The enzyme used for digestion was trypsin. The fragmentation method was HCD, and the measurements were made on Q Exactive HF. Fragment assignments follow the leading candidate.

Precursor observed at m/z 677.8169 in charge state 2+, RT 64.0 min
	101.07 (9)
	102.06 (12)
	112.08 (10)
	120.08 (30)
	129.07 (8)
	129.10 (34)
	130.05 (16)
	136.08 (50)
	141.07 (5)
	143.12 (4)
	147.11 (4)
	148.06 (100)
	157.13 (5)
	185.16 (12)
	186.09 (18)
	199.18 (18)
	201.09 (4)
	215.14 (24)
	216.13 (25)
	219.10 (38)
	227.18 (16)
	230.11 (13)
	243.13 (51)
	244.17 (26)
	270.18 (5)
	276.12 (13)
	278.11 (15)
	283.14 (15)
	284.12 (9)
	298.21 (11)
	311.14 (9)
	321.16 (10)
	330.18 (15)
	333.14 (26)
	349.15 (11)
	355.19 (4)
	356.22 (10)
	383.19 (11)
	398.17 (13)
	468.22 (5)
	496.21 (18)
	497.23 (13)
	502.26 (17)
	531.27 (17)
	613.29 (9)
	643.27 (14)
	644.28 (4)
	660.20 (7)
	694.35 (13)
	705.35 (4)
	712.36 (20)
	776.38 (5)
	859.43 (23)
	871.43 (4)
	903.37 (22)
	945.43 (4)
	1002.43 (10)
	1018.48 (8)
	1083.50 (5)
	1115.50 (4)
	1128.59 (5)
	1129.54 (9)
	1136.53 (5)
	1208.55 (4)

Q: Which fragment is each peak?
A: y1 +E (148.06); y2 +A (219.10); y3 +G (276.12); y4 +G (333.14); y5 +Y (496.21); y6 +F (643.27); b2 +SK (216.13); b3 +N (330.18); b6 +PDA (613.29); b7 +V (712.36); b8 +F (859.43); b11 +YGG (1136.53); y1-H2O (130.05); y2-H2O (201.09); b7-H2O (694.35); int. GA-CO (101.07); int. GA (129.07); int. GGA (186.09); int. YGG (278.11); int. FY-CO (283.14); int. PDA (284.12); int. FY (311.14); int. YGGA (349.15); int. PDAV (383.19); int. NPDA (398.17); imm(E) (102.06); imm(F) (120.08); imm(Y) (136.08)

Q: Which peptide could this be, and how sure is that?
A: SKNPDAVFYGGAE
Est. probability: 99%
Competing matches: none